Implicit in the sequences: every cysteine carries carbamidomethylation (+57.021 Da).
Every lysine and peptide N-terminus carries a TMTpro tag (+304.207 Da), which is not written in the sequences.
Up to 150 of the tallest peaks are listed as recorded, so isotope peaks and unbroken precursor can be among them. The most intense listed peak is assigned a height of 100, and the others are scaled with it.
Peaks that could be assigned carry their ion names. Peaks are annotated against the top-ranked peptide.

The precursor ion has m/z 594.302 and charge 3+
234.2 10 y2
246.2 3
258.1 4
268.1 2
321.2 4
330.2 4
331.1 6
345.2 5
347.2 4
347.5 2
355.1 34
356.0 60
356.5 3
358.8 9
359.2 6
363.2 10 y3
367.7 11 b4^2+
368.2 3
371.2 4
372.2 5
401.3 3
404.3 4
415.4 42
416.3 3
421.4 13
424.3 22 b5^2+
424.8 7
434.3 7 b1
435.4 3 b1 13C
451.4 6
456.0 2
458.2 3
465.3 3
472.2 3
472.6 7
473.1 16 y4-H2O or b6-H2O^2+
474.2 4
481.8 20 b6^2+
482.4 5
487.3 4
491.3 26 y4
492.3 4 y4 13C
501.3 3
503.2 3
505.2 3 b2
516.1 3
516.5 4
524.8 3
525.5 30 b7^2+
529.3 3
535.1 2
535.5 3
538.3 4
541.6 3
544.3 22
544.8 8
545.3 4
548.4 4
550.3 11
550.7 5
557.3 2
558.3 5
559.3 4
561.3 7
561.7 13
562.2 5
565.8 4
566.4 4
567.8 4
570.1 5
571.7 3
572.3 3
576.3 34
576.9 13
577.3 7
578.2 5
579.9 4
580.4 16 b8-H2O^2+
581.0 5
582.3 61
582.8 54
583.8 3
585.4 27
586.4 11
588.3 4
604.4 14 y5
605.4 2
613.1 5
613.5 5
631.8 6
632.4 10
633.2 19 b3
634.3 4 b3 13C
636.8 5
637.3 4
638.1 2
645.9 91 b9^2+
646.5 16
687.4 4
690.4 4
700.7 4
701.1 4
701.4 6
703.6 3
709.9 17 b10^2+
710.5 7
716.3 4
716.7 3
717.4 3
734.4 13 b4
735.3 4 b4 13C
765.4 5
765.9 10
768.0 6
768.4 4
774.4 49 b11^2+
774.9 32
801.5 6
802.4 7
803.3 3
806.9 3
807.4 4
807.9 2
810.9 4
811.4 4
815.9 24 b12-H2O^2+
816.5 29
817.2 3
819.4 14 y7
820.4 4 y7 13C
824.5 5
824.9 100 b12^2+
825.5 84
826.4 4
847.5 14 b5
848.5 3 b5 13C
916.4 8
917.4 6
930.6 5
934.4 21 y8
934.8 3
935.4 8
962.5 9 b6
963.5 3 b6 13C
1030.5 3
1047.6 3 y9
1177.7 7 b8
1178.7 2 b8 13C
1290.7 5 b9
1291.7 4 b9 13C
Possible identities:
  EAQTLDSQIQETN [0.90]
Formula: C67[13C]7H122N18[15N]2O30
Calculated mass: 1779.8811 Da
Explained intensity: 38%
Bond coverage: 12 of 12
Protein: Isoform 5 of Microtubule-associated protein 4 (MAP4, P27816-5)
Protein's organism: Homo sapiens
Precursor neutral mass: 1779.884 Da
Order not shown by the fragments: none

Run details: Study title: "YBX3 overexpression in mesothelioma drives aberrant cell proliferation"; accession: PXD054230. Sample organism: Homo sapiens. Conditions of this sample: material: cultured cells; extract: OOPS interface (RNA-bound proteins); mixed conditions: mesothelioma patient-derived cell lines 7T, 8T, 13T and healthy primary control cells. The proteins had been digested by trypsin. Instrument: Orbitrap Fusion Lumos (fragmentation by CID). Expect fragment mass errors of up to 0.5 m/z.